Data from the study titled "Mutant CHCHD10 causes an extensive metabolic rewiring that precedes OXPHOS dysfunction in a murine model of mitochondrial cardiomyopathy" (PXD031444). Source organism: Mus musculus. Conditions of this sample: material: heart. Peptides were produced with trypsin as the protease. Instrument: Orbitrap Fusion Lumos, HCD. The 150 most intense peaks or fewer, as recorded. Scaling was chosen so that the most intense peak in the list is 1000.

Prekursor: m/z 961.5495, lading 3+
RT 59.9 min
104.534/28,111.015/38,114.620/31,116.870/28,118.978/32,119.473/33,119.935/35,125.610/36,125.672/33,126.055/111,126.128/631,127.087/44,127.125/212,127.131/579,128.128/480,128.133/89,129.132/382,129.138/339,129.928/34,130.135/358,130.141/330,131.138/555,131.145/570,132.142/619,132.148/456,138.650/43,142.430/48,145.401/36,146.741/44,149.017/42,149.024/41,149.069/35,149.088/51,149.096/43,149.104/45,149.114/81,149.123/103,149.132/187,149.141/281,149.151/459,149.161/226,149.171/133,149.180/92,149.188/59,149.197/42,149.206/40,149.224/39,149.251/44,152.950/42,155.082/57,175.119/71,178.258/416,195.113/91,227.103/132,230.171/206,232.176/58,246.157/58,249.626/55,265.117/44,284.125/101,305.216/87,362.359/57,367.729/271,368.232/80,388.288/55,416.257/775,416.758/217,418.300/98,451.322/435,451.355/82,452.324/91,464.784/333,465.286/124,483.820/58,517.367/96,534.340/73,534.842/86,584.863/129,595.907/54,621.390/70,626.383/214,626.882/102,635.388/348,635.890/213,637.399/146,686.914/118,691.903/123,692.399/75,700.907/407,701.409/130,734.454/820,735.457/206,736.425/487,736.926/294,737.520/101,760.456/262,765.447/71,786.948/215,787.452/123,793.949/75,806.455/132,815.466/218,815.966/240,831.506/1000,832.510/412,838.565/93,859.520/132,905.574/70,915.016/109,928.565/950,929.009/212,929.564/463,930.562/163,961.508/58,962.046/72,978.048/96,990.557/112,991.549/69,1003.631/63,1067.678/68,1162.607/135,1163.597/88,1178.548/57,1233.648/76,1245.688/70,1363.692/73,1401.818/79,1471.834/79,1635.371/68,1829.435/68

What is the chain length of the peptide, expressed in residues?
18 amino acid residues.

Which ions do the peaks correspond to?
126.13 is reporter ion; 127.09 is internal GP-CO; 127.13 is reporter ion; 127.13 is reporter ion; 128.13 is reporter ion; 128.13 is reporter ion; 129.13 is reporter ion; 129.14 is reporter ion; 130.14 is reporter ion; 130.14 is reporter ion; 131.14 is reporter ion; 131.15 is reporter ion; 132.14 is reporter ion; 132.15 is reporter ion; 155.08 is internal GP; 195.11 is internal PP; 227.10 is internal PE; 284.13 is internal GPE; 305.22 is tag ion; 367.73 is y(3)^2+; 368.23 is y(3)^2+ iso1; 416.26 is y(4)^2+; 416.76 is y(4)^2+ iso1; 451.32 is y(1); 452.32 is y(1) iso1; 464.78 is y(5)^2+; 465.29 is y(5)^2+ iso1; 483.82 is b(3)^2+; 534.34 is b(4)^2+; 534.84 is b(4)^2+ iso1; 584.86 is b(5)^2+; 626.38 is b(6)-H2O^2+; 626.88 is b(6)-H2O^2+ iso1; 635.39 is b(6)^2+; 635.89 is b(6)^2+ iso1; 637.40 is y(2); 691.90 is b(7)-H2O^2+; 692.40 is b(7)-H2O^2+ iso1; 700.91 is b(7)^2+; 701.41 is b(7)^2+ iso1; 734.45 is y(3); 735.46 is y(3) iso1; 736.43 is b(8)^2+; 736.93 is b(8)^2+ iso1; 737.52 is b(1); 786.95 is b(9)^2+; 787.45 is b(9)^2+ iso1; 806.46 is b(10)-H2O^2+; 815.47 is b(10)^2+; 815.97 is b(10)^2+ iso1; 831.51 is y(4); 832.51 is y(4) iso1; 838.57 is b(2); 928.57 is y(5); 929.56 is y(5) iso1; 930.56 is y(5) iso2; 978.05 is b(13)^2+; 1067.68 is b(4); 1471.83 is b(8)

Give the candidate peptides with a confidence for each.
(tmtpro)-K(tmtpro)TQTTTMATGPEVPPPWK(tmtpro)
Est. probability: 99%
Next best: n/a

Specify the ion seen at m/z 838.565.
m/z 838.565 corresponds to b(2), i.e. the first 2 residues (KT), charge 1+.

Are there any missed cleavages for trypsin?
Missed cleavage count: 1; located after K1.